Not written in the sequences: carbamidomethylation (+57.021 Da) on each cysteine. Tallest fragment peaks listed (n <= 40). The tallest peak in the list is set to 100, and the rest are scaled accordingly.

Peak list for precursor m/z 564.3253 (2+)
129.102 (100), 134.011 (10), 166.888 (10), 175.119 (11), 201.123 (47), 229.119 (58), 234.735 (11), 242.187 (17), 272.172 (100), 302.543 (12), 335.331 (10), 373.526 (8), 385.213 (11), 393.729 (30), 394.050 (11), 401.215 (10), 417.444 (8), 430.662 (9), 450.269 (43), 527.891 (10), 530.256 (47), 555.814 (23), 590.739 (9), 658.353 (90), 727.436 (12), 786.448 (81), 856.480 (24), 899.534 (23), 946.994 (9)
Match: DLLKKEEPR
Conf.: near certain, 99%
PTMs: none; Precursor mass error: +1.3 ppm; Explained intensity: 74%; Bonds covered: 7 of 8; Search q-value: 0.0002; Stretches of unproven order: D1-L2
Interpreted peaks:
- y2+, 272.172
- y5+, 658.353
- y6+, 786.448
- b2+, 229.119
- y4+, 530.256
- a2+, 201.123
- y7++, 450.269
- y6++, 393.729
- b7+, 856.480
- p-NH3++, 555.814
- y7+, 899.534
- int LK, 242.187
- b6+, 727.436
- y1+, 175.119
- y6-NH3++, 385.213
- y3+, 401.215

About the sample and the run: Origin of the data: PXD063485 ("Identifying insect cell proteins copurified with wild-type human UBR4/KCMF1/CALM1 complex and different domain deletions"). The sample was taken from Trichoplusia ni. Digestion enzyme: Asp-N. Instrument = Orbitrap Exploris 480; fragmentation = HCD.